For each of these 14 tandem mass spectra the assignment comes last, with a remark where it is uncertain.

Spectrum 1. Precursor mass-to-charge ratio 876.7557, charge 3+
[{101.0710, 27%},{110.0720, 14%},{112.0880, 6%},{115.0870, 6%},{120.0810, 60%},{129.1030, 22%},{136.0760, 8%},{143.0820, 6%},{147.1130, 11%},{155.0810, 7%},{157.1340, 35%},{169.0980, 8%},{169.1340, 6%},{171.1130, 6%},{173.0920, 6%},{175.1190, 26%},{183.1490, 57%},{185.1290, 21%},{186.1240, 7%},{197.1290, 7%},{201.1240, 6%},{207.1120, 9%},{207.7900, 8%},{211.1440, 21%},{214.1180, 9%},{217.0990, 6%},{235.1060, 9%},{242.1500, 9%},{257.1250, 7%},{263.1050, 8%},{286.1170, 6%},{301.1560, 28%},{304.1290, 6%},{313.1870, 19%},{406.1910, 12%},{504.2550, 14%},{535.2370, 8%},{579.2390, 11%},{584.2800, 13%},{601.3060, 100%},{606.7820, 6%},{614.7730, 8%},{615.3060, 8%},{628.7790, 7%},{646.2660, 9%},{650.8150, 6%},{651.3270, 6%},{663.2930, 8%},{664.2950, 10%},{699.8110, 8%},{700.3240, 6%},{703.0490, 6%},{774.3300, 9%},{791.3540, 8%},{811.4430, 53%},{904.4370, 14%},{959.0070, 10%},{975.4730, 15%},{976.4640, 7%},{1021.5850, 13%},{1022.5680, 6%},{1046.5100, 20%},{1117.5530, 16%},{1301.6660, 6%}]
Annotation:
mz,ion
101.0710,Imm-Q
112.0880,Imm-R-17
129.1030,y1-18
147.1130,y1
214.1180,internal-AAA
242.1500,internal-VAA
301.1560,y3-18
313.1870,internal-ALQ
406.1910,y4
535.2370,y5
579.2390,b10^2
615.3060,b12-98^2
628.7790,b11^2
646.2660,y6-17
650.8150,b13-98^2
651.3270,y13^2
663.2930,y6
664.2950,b12^2
699.8110,b13^2
774.3300,y7-17
791.3540,y7
904.4370,y8
975.4730,y9
1046.5100,y10
1117.5530,y11
1301.6660,y13
Suggested sequence: RKS[Phospho]M[Oxidation]TNTGANVAALAAALQQESGDK
Reliability: 45%
Not ruled out: RKSM[Oxidation]T[Phospho]NTGANVAALAAALQQESGDK (30%); RKSM[Oxidation]TNT[Phospho]GANVAALAAALQQESGDK (25%)
Observed mass: 2627.245 Da

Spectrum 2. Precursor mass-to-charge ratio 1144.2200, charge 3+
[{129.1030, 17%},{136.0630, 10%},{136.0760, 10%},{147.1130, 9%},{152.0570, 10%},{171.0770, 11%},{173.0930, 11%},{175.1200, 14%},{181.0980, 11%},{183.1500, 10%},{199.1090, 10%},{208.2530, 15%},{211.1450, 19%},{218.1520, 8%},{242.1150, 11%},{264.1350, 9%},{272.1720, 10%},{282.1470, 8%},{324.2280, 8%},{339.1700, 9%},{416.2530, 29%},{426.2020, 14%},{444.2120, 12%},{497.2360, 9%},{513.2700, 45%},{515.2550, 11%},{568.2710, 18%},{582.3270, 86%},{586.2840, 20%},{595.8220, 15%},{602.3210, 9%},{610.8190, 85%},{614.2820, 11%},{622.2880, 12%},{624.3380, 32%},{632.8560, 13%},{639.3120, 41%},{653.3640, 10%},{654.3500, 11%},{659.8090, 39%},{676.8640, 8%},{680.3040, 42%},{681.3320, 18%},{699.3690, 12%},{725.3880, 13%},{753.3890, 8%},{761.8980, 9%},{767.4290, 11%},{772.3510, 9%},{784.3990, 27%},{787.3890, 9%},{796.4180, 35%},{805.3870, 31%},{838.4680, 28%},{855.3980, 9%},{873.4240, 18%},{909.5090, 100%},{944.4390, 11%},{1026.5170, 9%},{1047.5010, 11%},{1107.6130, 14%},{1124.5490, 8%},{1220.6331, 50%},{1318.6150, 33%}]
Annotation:
mz,ion
129.1030,y1-18
147.1130,y1
173.0930,internal-TA
181.0980,internal-PT-18
183.1500,a2
199.1090,internal-PT
211.1450,b2
218.1520,y2
324.2280,b3
416.2530,y4
444.2120,internal-PSSTA
497.2360,internal-PPTSN
568.2710,internal-PPTSNA
582.3270,y6-98
610.8190,y13-98^2
653.3640,y7-98
659.8090,y13^2
680.3040,y6
767.4290,b8
772.3510,y15-17^2
838.4680,b9
909.5090,b10
1026.5170,y11-98
1107.6130,b12
1220.6331,y13-98
1318.6150,y13
Suggested sequence: IPLPSSTAAAPTTGSSTSATAIEPPTSNAAPS[Phospho]PTAK
Reliability: 90%
Molecular formula: C143H237N38O57P | Precursor mass error: -5.0 ppm | Observed mass: 3429.638 Da

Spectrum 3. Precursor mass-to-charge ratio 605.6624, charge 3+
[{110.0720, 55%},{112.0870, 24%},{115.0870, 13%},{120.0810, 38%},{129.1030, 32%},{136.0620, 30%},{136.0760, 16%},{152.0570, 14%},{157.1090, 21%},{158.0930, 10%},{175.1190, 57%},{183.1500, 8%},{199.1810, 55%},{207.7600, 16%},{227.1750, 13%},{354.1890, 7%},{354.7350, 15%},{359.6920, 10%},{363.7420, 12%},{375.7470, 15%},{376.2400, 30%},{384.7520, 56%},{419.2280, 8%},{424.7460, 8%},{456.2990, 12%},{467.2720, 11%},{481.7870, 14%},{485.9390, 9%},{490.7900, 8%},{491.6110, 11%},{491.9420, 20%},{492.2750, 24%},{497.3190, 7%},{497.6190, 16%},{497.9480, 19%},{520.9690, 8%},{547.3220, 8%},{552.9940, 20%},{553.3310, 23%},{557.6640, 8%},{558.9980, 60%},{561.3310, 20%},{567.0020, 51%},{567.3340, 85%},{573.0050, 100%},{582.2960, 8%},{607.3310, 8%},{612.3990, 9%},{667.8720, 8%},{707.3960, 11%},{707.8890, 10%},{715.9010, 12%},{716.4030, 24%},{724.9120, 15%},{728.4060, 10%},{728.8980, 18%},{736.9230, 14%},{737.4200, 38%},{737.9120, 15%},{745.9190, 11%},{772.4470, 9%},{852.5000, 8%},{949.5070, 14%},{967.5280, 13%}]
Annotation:
mz,ion
112.0870,Imm-R-17
157.1090,y1-18
158.0930,y1-17
175.1190,y1
199.1810,a2
227.1750,b2
376.2400,y6-17^2
384.7520,y6^2
456.2990,y4
481.7870,y8-18^2
490.7900,y8^2
573.0050,prec-98^3
612.3990,y5
737.4200,b7-98
745.9190,y13-98^2
949.5070,b9-98
Suggested sequence: ILPTRSS[Phospho]PDRRPLAR
Reliability: 60%
Not ruled out: ILPTRS[Phospho]SPDRRPLAR (15%); ILPT[Phospho]RSSPDRRPLAR (15%)
Observed mass: 1813.965 Da

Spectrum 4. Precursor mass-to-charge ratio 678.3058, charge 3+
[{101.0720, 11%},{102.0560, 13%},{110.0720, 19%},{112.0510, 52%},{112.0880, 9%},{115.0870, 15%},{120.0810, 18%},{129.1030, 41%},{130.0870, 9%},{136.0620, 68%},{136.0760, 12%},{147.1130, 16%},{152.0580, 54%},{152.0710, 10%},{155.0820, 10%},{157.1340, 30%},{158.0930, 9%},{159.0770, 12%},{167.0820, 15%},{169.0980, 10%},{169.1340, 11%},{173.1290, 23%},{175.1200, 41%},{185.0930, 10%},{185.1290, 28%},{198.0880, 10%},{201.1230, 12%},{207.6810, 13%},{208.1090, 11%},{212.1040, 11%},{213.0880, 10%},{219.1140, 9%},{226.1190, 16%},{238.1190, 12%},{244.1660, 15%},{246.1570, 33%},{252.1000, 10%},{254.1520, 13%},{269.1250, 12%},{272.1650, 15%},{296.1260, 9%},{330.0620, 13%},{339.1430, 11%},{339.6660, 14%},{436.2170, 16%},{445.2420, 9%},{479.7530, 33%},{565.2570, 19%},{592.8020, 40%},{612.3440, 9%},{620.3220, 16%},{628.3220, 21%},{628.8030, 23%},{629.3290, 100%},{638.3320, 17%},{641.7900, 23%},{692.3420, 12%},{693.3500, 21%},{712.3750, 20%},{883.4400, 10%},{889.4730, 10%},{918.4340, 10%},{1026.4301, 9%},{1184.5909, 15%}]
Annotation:
mz,ion
101.0720,Imm-Q
102.0560,Imm-E
112.0880,Imm-R-17
157.1340,a2
158.0930,y1-17
175.1200,y1
185.1290,b2
244.1660,a3
254.1520,b3-18
272.1650,b3
436.2170,y4
445.2420,y8^2
479.7530,y9-98^2
565.2570,y5
592.8020,y11-98^2
628.3220,y12-98^2
641.7900,y11^2
692.3420,y13-98^2
693.3500,y6
889.4730,y8
1184.5909,y11-98
Suggested sequence: LASLS[Phospho]QAPES[Phospho]PVKESSSR
Reliability: 50%
Not ruled out: LAS[Phospho]LSQAPES[Phospho]PVKESSSR (45%)
Observed mass: 2031.896 Da

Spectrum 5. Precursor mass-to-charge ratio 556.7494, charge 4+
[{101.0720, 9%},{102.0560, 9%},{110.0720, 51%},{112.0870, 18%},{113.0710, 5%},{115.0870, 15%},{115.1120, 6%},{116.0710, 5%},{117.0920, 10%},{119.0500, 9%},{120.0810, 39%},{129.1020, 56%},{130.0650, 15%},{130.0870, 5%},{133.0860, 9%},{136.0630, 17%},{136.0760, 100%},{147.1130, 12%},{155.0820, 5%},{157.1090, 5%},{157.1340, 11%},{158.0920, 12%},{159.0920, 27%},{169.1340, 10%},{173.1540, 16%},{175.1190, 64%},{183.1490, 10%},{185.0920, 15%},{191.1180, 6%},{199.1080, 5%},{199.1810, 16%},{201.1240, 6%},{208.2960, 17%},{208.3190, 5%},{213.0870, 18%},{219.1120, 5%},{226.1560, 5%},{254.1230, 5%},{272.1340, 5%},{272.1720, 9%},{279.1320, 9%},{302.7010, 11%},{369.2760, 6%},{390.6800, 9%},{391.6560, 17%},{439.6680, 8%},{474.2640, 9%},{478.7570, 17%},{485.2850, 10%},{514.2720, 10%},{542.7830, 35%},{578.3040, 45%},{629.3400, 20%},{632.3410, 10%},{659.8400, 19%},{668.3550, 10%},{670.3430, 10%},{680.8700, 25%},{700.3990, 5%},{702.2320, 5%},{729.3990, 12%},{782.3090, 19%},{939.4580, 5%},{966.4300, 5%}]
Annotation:
mz,ion
110.0720,Imm-H
112.0870,Imm-R-17
136.0760,Imm-Y
157.1090,y1-18
158.0920,y1-17
159.0920,Imm-W
175.1190,y1
185.0920,internal-PS
254.1230,b2-18
272.1340,b2
478.7570,y11^2
514.2720,y12^2
542.7830,y13^2
578.3040,y14^2
629.3400,y7
659.8400,y15^2
702.2320,b6-18
939.4580,y11-17
Suggested sequence: RDS[Phospho]HGSWYAGAGGGRPSGAAAR
Reliability: 75%
Not ruled out: RDSHGS[Phospho]WYAGAGGGRPSGAAAR (15%)
Observed mass: 2222.968 Da

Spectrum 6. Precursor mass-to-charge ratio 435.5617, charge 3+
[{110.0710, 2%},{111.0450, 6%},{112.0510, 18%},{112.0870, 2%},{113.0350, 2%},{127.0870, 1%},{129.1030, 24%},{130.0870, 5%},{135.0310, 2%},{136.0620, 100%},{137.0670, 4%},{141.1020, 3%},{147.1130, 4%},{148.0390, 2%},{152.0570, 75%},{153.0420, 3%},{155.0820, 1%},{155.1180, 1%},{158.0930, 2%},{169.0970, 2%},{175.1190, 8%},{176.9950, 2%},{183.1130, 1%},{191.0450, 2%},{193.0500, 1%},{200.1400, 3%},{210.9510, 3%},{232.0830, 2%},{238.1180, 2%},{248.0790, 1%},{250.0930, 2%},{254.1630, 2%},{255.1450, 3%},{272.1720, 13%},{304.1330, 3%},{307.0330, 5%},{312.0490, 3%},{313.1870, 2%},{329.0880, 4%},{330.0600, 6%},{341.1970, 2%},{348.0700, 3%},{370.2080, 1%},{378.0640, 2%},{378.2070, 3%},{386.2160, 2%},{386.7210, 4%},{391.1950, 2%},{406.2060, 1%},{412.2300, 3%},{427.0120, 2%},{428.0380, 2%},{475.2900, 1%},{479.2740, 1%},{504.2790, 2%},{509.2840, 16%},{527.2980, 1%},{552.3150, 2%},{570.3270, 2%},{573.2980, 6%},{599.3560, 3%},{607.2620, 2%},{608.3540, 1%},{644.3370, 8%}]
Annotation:
mz,ion
112.0870,Imm-R-17
158.0930,y1-17
175.1190,y1
254.1630,y2-18
255.1450,y2-17
272.1720,y2
304.1330,y5^2
341.1970,y3-98
412.2300,y4-98
509.2840,y5-98
599.3560,b6
607.2620,y5
608.3540,y6-98
Suggested sequence: KTGPSKVPAS[Phospho]PR
Reliability: 90%
Molecular formula: C53H94N17O19P | Precursor mass error: -1.3 ppm | Observed mass: 1303.663 Da

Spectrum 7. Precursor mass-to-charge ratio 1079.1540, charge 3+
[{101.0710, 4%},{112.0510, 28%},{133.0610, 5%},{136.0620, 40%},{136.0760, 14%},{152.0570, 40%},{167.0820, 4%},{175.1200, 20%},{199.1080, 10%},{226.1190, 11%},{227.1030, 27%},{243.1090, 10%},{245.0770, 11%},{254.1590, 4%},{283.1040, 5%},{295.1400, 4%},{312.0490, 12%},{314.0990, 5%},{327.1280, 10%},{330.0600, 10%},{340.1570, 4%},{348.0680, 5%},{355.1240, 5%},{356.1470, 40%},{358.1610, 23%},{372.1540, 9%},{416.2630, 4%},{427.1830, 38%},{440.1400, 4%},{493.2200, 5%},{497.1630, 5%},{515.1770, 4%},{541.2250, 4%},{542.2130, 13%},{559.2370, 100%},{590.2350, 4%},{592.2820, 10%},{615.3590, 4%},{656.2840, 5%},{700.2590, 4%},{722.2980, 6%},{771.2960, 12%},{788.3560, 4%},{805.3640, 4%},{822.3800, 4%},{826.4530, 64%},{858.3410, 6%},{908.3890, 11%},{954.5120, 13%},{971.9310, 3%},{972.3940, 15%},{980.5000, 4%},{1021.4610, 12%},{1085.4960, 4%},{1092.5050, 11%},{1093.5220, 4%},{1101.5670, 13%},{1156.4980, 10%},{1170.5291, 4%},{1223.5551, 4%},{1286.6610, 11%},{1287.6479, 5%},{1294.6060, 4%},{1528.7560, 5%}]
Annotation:
mz,ion
101.0710,a1
175.1200,y1
283.1040,b3-18
355.1240,b4-17
372.1540,b4
416.2630,y3
615.3590,y5
805.3640,b15-98^2
822.3800,b8-98
826.4530,y7
954.5120,y8
1101.5670,y9
1156.4980,b21-98^2
1286.6610,y11
1528.7560,y13
Suggested sequence: QGDAQPRS[Phospho]PAQS[Phospho]PQVNQGQFQPNQAQIR
Reliability: 90%
Molecular formula: C128H205N45O50P2 | Precursor mass error: +1.4 ppm | Observed mass: 3234.440 Da

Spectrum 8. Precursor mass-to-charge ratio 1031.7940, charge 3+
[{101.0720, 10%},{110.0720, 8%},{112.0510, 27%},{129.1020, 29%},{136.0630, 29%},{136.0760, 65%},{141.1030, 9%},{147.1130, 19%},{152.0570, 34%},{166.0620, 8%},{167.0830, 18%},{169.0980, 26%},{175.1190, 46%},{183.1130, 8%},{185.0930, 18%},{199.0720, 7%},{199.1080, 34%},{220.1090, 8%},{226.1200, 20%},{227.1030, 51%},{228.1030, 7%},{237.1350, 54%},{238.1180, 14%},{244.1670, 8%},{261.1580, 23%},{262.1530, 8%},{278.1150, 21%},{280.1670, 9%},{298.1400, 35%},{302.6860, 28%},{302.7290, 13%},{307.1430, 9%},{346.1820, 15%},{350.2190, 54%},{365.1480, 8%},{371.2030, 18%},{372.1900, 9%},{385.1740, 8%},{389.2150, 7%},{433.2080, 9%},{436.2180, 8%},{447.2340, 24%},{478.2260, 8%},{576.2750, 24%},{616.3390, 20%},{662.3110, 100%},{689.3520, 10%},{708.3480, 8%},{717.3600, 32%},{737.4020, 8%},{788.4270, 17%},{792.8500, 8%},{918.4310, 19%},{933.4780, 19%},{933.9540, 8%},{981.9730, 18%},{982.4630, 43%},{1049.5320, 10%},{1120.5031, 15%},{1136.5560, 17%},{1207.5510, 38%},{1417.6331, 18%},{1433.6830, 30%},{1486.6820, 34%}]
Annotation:
mz,ion
101.0720,Imm-Q
110.0720,Imm-H
129.1020,y1-18
147.1130,y1
237.1350,b2
261.1580,y2
280.1670,y5^2
298.1400,internal-APE
350.2190,b3
371.2030,y3-18
372.1900,y3-17
385.1740,internal-PEAS
389.2150,y3
616.3390,y6
708.3480,y15-18^2
717.3600,y15^2
788.4270,y8
1049.5320,y11
1136.5560,y12
1433.6830,y15
Suggested sequence: VHLVGDSNSNSGSAS[Phospho]PAPEASSSSATGGIQNK
Reliability: 45%
Not ruled out: VHLVGDS[Phospho]NSNSGSASPAPEASSSSATGGIQNK (15%); VHLVGDSNS[Phospho]NSGSASPAPEASSSSATGGIQNK (15%); VHLVGDSNSNS[Phospho]GSASPAPEASSSSATGGIQNK (10%); other (15%)
Observed mass: 3092.360 Da

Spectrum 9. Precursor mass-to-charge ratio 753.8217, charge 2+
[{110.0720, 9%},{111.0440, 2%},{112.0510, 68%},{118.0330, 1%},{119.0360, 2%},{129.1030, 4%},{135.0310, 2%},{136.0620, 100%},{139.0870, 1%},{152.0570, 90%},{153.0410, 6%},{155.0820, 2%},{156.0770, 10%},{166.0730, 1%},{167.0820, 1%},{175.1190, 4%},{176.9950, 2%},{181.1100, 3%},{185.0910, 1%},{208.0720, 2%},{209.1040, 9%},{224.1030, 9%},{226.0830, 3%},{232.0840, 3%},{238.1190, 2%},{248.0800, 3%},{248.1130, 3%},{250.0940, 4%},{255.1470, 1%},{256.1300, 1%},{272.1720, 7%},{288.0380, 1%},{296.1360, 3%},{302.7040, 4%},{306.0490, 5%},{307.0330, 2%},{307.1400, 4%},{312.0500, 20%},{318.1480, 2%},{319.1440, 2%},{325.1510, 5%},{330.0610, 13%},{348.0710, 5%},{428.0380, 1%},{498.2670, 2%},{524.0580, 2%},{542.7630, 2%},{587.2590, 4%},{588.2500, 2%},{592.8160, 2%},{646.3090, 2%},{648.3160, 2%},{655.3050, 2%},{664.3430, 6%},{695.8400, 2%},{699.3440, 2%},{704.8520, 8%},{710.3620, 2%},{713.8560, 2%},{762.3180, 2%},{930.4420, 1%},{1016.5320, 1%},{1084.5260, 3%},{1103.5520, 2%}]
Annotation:
mz,ion
110.0720,Imm-H
156.0770,y1
167.0820,b2-98
224.1030,b3-98
319.1440,y2
325.1510,b4-98
542.7630,y10^2
587.2590,y5
930.4420,y8
1084.5260,y10
Suggested sequence: S[Phospho]PGTPGTNKPNGYH
Reliability: 80%
Not ruled out: SPGT[Phospho]PGTNKPNGYH (10%)
Observed mass: 1505.629 Da

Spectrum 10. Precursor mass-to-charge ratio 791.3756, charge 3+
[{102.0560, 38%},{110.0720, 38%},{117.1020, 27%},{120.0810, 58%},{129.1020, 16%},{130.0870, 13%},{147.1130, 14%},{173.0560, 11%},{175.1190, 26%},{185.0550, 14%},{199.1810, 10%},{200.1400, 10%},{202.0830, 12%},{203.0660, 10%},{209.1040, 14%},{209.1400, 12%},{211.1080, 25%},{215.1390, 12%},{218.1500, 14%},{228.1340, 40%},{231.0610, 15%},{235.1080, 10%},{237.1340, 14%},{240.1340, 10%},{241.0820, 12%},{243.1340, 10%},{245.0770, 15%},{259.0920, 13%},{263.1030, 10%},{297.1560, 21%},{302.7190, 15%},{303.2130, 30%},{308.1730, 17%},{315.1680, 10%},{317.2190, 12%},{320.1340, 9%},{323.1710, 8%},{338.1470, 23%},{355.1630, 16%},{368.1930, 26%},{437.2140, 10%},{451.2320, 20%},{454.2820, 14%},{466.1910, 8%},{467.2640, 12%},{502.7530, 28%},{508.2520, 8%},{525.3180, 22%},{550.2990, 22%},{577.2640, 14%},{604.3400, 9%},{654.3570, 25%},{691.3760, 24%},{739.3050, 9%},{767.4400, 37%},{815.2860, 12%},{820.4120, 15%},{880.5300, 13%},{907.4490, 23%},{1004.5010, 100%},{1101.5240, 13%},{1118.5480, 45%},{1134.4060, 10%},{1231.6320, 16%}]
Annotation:
mz,ion
102.0560,Imm-E
120.0810,Imm-F
175.1190,y1
200.1400,a2
211.1080,b2-17
228.1340,b2
235.1080,internal-DF-28
263.1030,internal-DF
297.1560,b3-18
303.2130,y2
315.1680,b3
368.1930,b4-18
467.2640,b5-18
502.7530,y9^2
604.3400,y5
691.3760,y6
820.4120,y7
907.4490,y8
1004.5010,y9
1101.5240,y10-17
1118.5480,y10
1231.6320,y11
Suggested sequence: VQSAVDFS[Phospho]NLLNPSESTAEKR
Reliability: 85%
Not ruled out: VQS[Phospho]AVDFSNLLNPSESTAEKR (15%)
Molecular formula: C97H159N28O39P | Precursor mass error: -0.3 ppm | Observed mass: 2371.105 Da

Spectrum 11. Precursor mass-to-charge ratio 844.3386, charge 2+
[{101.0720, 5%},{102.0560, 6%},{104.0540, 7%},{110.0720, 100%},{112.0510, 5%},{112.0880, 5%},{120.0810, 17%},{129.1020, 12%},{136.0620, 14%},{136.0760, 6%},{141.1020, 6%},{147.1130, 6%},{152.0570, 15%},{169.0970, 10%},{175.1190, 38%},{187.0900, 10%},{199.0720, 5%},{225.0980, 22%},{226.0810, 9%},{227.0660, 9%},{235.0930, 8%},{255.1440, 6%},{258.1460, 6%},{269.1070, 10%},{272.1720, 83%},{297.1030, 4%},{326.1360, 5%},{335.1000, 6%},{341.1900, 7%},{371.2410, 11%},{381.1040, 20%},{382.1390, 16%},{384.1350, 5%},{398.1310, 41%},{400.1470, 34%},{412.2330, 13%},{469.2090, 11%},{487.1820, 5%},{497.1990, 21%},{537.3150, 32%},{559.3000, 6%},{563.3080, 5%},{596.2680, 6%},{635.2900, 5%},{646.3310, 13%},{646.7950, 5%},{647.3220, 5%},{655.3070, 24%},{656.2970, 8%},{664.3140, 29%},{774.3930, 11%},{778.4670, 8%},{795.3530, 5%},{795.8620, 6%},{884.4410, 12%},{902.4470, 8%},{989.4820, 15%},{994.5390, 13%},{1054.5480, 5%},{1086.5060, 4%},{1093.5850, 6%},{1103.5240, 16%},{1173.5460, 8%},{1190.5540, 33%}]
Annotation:
mz,ion
101.0720,Imm-Q
104.0540,Imm-M
110.0720,Imm-H
112.0880,Imm-R-17
120.0810,Imm-F
175.1190,y1
225.0980,internal-HS
235.0930,a2
255.1440,y2-17
269.1070,internal-MH
272.1720,y2
341.1900,y3-98
382.1390,b3-18
400.1470,b3
412.2330,y4-98
487.1820,b4
559.3000,y5-98
646.3310,y6-98
664.3140,y12-98^2
774.3930,y7-98
795.3530,prec-98^2
795.8620,prec-98^2 13C
902.4470,y8-98
989.4820,y9-98
1103.5240,y10-98
1190.5540,y11-98
Suggested sequence: MMHSNSQQSFAS[Phospho]PR
Reliability: 99%
Molecular formula: C65H103N22O25PS2 | Precursor mass error: -1.0 ppm | Observed mass: 1686.663 Da

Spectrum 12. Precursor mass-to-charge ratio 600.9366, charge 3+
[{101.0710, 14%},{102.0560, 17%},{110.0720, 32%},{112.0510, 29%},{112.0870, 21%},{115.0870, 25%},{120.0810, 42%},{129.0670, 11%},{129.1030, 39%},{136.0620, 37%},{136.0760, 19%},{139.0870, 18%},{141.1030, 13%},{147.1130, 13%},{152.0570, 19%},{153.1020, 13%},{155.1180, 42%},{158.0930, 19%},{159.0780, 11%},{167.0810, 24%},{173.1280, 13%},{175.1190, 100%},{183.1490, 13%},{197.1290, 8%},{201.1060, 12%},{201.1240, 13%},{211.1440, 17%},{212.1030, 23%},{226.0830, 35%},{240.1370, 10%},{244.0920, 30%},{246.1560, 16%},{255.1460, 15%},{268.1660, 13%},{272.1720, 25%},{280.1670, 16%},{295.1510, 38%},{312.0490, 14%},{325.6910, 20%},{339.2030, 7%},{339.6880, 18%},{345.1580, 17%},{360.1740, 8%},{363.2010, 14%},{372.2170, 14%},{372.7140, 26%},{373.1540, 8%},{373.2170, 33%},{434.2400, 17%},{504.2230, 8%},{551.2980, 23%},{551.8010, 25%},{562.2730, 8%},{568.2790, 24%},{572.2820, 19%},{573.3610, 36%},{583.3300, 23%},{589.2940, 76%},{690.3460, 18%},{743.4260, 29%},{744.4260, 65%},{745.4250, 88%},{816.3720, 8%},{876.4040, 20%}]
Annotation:
mz,ion
102.0560,Imm-E
112.0870,Imm-R-17
158.0930,y1-17
175.1190,y1
295.1510,y5^2
363.2010,y3
568.2790,prec-98^3
589.2940,y5
690.3460,y6
876.4040,y8
Suggested sequence: S[Phospho]GSRKPMTGETPETSR
Reliability: 35%
Not ruled out: SGSRKPMT[Phospho]GETPETSR (30%); SGS[Phospho]RKPMTGETPETSR (25%)
Observed mass: 1799.788 Da

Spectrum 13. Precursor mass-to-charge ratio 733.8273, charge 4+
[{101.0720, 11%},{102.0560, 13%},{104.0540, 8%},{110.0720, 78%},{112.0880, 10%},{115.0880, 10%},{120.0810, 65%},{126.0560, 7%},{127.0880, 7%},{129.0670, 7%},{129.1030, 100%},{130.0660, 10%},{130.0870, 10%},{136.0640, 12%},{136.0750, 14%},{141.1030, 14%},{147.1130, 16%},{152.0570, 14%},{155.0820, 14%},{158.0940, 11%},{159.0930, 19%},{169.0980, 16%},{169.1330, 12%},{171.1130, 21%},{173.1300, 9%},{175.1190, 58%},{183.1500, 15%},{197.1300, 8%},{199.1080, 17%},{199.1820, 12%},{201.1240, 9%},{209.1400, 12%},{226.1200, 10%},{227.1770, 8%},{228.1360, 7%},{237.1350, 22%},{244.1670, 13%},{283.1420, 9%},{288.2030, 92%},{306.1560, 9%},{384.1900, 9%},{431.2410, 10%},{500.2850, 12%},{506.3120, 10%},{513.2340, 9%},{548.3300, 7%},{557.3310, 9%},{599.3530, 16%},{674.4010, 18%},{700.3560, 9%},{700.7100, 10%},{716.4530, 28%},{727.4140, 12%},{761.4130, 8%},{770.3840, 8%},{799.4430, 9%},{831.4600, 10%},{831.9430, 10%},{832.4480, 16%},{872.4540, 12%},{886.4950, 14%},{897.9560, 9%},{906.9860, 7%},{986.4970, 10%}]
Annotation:
mz,ion
101.0720,Imm-Q
102.0560,Imm-E
110.0720,Imm-H
112.0880,Imm-R-17
120.0810,Imm-F
158.0940,y1-17
171.1130,a2
175.1190,y1
199.1080,b2
283.1420,internal-PAN
306.1560,internal-HAP
384.1900,b4
506.3120,y4
513.2340,b5
716.4530,y6
831.4600,y7
Suggested sequence: TPANEPPPSHAPEHNS[Phospho]DQDDPLALFR
Reliability: 50%
Not ruled out: TPANEPPPS[Phospho]HAPEHNSDQDDPLALFR (40%)
Observed mass: 2931.280 Da

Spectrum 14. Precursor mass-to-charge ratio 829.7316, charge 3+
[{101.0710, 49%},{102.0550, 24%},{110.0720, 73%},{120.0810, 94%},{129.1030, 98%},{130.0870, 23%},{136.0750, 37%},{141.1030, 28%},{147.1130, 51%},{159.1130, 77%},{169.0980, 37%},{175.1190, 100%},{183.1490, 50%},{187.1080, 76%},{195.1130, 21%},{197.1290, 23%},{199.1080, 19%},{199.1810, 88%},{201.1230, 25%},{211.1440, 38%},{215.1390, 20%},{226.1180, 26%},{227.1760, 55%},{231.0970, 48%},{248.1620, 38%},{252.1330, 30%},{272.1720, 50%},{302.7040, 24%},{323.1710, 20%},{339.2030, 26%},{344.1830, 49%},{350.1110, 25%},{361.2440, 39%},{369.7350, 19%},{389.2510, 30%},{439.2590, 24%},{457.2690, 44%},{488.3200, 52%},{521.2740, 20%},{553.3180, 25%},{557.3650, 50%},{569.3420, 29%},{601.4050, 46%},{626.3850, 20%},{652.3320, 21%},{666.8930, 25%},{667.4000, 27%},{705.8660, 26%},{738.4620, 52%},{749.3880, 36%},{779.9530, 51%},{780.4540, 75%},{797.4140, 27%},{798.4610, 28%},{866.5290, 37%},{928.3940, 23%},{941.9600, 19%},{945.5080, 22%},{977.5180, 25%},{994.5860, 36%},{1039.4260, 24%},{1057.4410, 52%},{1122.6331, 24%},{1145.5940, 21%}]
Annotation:
mz,ion
101.0710,Imm-Q
102.0550,a1
110.0720,Imm-H
175.1190,y1
339.2030,internal-PLQ
369.7350,y6^2
389.2510,y3
488.3200,y4
601.4050,y5
666.8930,y11^2
667.4000,y11^2 13C
738.4620,y6
866.5290,y7
928.3940,b8-98
994.5860,y8
1057.4410,b9-98
1122.6331,y9
Suggested sequence: EAT[Phospho]REETEEPLQQQHIVTLR
Reliability: 50%
Not ruled out: EATREET[Phospho]EEPLQQQHIVTLR (45%)
Observed mass: 2486.173 Da

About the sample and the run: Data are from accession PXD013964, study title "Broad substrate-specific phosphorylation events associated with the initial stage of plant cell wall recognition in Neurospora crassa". Organism: Neurospora crassa. Protease for the digest: trypsin. Measurements were performed with Q Exactive as the instrument.